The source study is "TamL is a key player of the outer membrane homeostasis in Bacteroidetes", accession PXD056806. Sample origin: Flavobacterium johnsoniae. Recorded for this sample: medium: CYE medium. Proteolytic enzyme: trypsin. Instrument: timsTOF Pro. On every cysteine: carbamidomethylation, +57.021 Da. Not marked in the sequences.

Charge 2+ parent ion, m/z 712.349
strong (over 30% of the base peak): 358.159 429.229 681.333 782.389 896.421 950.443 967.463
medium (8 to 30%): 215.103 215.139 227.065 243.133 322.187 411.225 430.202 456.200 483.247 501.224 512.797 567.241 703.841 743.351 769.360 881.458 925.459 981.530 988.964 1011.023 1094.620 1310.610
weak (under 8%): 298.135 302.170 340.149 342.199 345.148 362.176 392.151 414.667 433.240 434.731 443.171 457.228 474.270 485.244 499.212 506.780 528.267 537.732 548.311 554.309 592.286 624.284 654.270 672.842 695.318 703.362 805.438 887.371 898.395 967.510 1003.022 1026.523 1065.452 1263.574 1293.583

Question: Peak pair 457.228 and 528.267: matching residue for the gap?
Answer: They sit 71.039 apart, and that matches alanine (A) (residue mass 71.037).

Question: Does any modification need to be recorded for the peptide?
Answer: None.

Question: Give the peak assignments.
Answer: 322.187 y2; 681.333 y5; 782.389 y6; 896.421 y7; 967.463 y8; 1310.610 y11; 243.133 b2; 358.159 b3; 457.228 b4; 528.267 b5; 743.351 b7; 950.443 y8-NH3; 1293.583 y11-NH3; 340.149 b3-H2O; 215.139 a2; 703.841 p-NH3^2; 215.103 internal DV

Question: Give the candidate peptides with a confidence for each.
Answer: LEDVANTPFDFR, confident, 99%

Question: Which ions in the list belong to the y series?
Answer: y2, y5, y6, y7, y8 and y11.